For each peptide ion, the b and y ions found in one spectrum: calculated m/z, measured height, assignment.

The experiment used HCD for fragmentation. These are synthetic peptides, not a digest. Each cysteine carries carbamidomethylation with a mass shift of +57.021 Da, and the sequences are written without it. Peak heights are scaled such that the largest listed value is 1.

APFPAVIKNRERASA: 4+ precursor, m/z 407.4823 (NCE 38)
• (169.097 0.360) "b2"
• (177.087 0.020) "y2"
• (316.166 0.050) "b3"
• (345.188 0.010) "y6 2+"
• (402.210 0.060) "y7 2+"
• (404.225 0.060) "y4"
• (413.218 0.140) "b4"
• (437.921 0.230) "y12 3+"
• (466.257 0.410) "y8 2+"
• (484.281 0.020) "b13 3+"
• (522.799 0.570) "y9 2+"
• (572.333 0.690) "y10 2+"
• (607.852 1.000) "y11 2+"
• (612.348 0.030) "b11 2+"
• (656.378 0.760) "y12 2+"
• (729.912 0.070) "y13 2+"
• (803.412 0.010) "y7"
• (931.507 0.010) "y8"

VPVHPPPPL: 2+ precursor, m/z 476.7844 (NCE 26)
• (132.102 0.040) "y1"
• (197.128 0.080) "b2"
• (229.155 0.670) "y2"
• (265.658 0.040) "b5 2+"
• (296.197 0.020) "b3"
• (314.184 0.310) "b6 2+"
• (326.207 0.270) "y3"
• (362.711 0.740) "b7 2+"
• (411.237 0.080) "b8 2+"
• (423.260 0.100) "y4"
• (427.250 1.000) "y8 2+"
• (433.256 0.230) "b4"
• (520.313 0.570) "y5"
• (530.309 0.110) "b5"
• (627.361 0.300) "b6"
• (657.372 0.030) "y6"
• (724.414 0.330) "b7"
• (756.440 0.130) "y7"
• (853.493 0.270) "y8"

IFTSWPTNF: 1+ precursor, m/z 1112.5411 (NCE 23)
• (280.129 0.020) "y2"
• (362.207 0.010) "b3"
• (449.239 0.010) "b4"
• (478.230 1.000) "y4"
• (635.319 0.120) "b5"
• (664.309 0.120) "y5"
• (732.372 0.010) "b6"
• (751.341 0.030) "y6"
• (833.419 0.010) "b7"
• (852.389 0.040) "y7"
• (947.462 0.060) "b8"

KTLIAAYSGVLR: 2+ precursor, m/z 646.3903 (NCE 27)
• (175.119 0.060) "y1"
• (230.150 0.140) "b2"
• (288.203 0.020) "y2"
• (343.234 0.110) "b3"
• (444.293 0.060) "y4"
• (456.318 0.210) "b4"
• (475.277 0.010) "y9 2+"
• (527.355 0.130) "b5"
• (531.325 0.120) "y5"
• (598.392 0.090) "b6"
• (694.388 0.290) "y6"
• (761.456 0.050) "b7"
• (765.425 0.490) "y7"
• (836.462 1.000) "y8"
• (848.488 0.020) "b8"
• (949.547 0.440) "y9"
• (1004.578 0.030) "b10"
• (1062.631 0.440) "y10"
• (1117.662 0.030) "b11"
• (1163.678 0.440) "y11"

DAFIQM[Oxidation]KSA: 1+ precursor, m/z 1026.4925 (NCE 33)
• (187.071 0.090) "b2"
• (305.182 0.190) "y3"
• (334.140 1.000) "b3"
• (447.224 0.330) "b4"
• (452.217 0.180) "y4"
• (575.282 0.110) "b5"
• (580.276 0.080) "y5"
• (693.360 0.040) "y6"
• (722.318 0.040) "b6"
• (840.428 0.020) "y7"
• (911.466 0.010) "y8"
• (937.445 0.040) "b8"

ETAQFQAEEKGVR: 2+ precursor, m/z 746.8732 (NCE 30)
• (175.119 0.110) "y1"
• (231.098 0.110) "b2"
• (274.187 0.020) "y2"
• (302.135 0.050) "b3"
• (331.209 0.210) "y3"
• (430.193 0.120) "b4"
• (458.746 0.020) "y8 2+"
• (459.304 0.190) "y4"
• (532.280 0.230) "y9 2+"
• (577.262 0.080) "b5"
• (588.346 0.200) "y5"
• (596.309 0.240) "y10 2+"
• (631.828 0.460) "y11 2+"
• (682.352 0.190) "y12 2+"
• (705.320 0.020) "b6"
• (717.389 0.270) "y6"
• (776.357 0.020) "b7"
• (788.426 0.730) "y7"
• (916.485 0.750) "y8"
• (1063.553 1.000) "y9"
• (1191.612 0.230) "y10"
• (1262.649 0.140) "y11"

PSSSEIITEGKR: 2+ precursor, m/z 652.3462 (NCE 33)
• (175.119 0.300) "y1"
• (185.092 0.440) "b2"
• (272.124 0.160) "b3"
• (303.214 0.020) "y2"
• (359.156 0.080) "b4"
• (360.235 0.270) "y3"
• (408.751 0.030) "y7 2+"
• (473.272 0.030) "y8 2+"
• (488.199 0.370) "b5"
• (489.278 0.130) "y4"
• (516.788 0.050) "y9 2+"
• (560.304 0.200) "y10 2+"
• (590.326 0.710) "y5"
• (601.283 0.240) "b6"
• (603.820 0.240) "y11 2+"
• (703.410 1.000) "y6"
• (714.367 0.080) "b7"
• (815.415 0.020) "b8"
• (816.494 0.680) "y7"
• (944.457 0.010) "b9"
• (945.536 0.320) "y8"
• (1032.568 0.400) "y9"
• (1119.600 0.770) "y10"
• (1129.573 0.030) "b11"
• (1206.632 0.720) "y11"

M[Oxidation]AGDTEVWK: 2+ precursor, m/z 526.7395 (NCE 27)
• (147.113 0.190) "y1"
• (219.080 0.360) "b2"
• (276.101 0.030) "b3"
• (333.192 0.320) "y2"
• (391.128 0.060) "b4"
• (432.261 0.110) "y3"
• (492.176 0.020) "b5"
• (561.303 0.070) "y4"
• (621.218 0.040) "b6"
• (662.351 0.170) "y5"
• (720.287 0.070) "b7"
• (777.378 0.140) "y6"
• (834.399 1.000) "y7"
• (905.436 0.320) "y8"

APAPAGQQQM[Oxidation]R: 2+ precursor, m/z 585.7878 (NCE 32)
• (169.097 0.450) "b2"
• (175.119 0.030) "y1"
• (240.134 0.200) "b3"
• (322.154 0.020) "y2"
• (337.187 0.030) "b4"
• (408.224 0.020) "b5"
• (417.698 0.020) "y7 2+"
• (450.213 0.040) "y3"
• (466.224 1.000) "y8 2+"
• (501.743 0.110) "y9 2+"
• (550.269 0.130) "y10 2+"
• (578.271 0.050) "y4"
• (706.330 0.030) "y5"
• (763.352 0.160) "y6"
• (834.389 0.130) "y7"
• (931.441 0.420) "y8"
• (1002.479 0.190) "y9"

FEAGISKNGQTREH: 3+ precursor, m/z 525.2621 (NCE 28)
• (156.077 0.030) "y1"
• (277.118 0.270) "b2"
• (348.155 0.040) "b3"
• (405.177 0.010) "b4"
• (485.247 0.020) "y8 2+"
• (528.763 0.140) "y9 2+"
• (542.268 0.020) "y4"
• (585.305 0.040) "y10 2+"
• (613.815 0.260) "y11 2+"
• (649.334 1.000) "y12 2+"
• (709.855 0.010) "b13 2+"
• (713.855 0.160) "y13 2+"
• (727.348 0.020) "y6"
• (841.391 0.030) "y7"

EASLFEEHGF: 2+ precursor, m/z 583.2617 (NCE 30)
• (166.086 0.310) "y1"
• (201.087 0.160) "b2"
• (223.108 0.020) "y2"
• (288.119 0.130) "b3"
• (360.167 0.340) "y3"
• (439.706 0.020) "y7 2+"
• (489.209 0.150) "y4"
• (618.252 0.420) "y5"
• (765.320 1.000) "y6"
• (878.404 0.120) "y7"
• (965.436 0.330) "y8"
• (1036.473 0.030) "y9"

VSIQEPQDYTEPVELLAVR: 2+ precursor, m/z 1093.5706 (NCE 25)
• (175.119 0.090) "y1"
• (187.108 0.030) "b2"
• (274.187 0.050) "y2"
• (300.192 0.030) "b3"
• (345.224 0.120) "y3"
• (428.250 0.130) "b4"
• (458.309 0.080) "y4"
• (557.293 0.340) "b5"
• (571.393 0.080) "y5"
• (700.435 0.050) "y6"
• (782.404 0.040) "b7"
• (815.428 0.590) "y14 2+"
• (879.949 0.100) "y15 2+"
• (896.556 0.370) "y8"
• (897.431 0.040) "b8"
• (943.978 0.090) "y16 2+"
• (1000.520 0.040) "y17 2+"
• (1025.599 0.130) "y9"
• (1060.495 0.040) "b9"
• (1126.647 0.230) "y10"
• (1161.542 0.020) "b10"
• (1289.710 0.140) "y11"
• (1290.585 0.030) "b11"
• (1404.737 0.080) "y12"
• (1532.796 0.050) "y13"
• (1629.848 1.000) "y14"
• (1758.891 0.110) "y15"
• (1886.949 0.020) "y16"